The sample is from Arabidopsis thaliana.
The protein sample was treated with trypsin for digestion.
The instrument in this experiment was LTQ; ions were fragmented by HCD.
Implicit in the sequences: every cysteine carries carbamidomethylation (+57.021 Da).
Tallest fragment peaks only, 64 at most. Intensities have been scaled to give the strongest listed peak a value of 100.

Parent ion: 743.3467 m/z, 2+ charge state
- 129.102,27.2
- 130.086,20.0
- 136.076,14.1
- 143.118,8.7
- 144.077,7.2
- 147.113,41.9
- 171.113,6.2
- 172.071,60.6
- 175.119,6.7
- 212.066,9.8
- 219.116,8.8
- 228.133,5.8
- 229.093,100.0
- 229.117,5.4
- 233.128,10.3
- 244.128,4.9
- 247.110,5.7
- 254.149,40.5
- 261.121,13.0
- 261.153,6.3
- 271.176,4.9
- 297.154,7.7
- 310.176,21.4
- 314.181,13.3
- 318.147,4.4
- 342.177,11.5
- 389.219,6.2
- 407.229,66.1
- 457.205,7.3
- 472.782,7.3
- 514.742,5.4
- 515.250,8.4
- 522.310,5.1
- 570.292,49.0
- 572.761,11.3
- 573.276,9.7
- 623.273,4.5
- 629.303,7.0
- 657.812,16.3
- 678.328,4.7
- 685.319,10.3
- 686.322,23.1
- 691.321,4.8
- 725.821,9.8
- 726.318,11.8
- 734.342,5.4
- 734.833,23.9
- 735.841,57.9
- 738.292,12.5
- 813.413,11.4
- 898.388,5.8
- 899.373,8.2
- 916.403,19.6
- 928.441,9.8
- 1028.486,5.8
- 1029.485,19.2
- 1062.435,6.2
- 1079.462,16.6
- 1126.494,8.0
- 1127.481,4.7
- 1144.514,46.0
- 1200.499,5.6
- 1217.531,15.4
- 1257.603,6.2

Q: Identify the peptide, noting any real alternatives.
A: NGGIDTDKDYPYK
Certainty: near certain
Also possible: none found

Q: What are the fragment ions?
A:
147.113 y1
310.176 y2
407.229 y3
570.292 y4
685.319 y5
813.413 y6
928.441 y7
1029.485 y8
515.250 y8^2
1144.514 y9
572.761 y9^2
1257.603 y10
629.303 y10^2
657.812 y11^2
686.322 y12^2
172.071 b2
229.093 b3
342.177 b4
457.205 b5
916.403 b9
1079.462 b10
129.102 y1-18
130.086 y1-17
389.219 y3-18
1126.494 y9-18
1127.481 y9-17
212.066 b3-17
898.388 b9-18
899.373 b9-17
1062.435 b10-17
144.077 a2
314.181 a4
734.342 p-18^2
734.833 p-17^2
143.118 int(GI-28)
171.113 int(GI)
228.133 int(GGI)
229.117 int(ID)
233.128 int(YP-28)
244.128 int(DK)
261.121 int(YP)
136.076 imm Y

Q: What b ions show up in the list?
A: b2, b3, b4, b5, b9 and b10.

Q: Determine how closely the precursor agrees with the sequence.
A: Calc. m/z 743.3464, error +0.3 ppm.

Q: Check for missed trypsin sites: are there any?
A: 1 in total, after K8.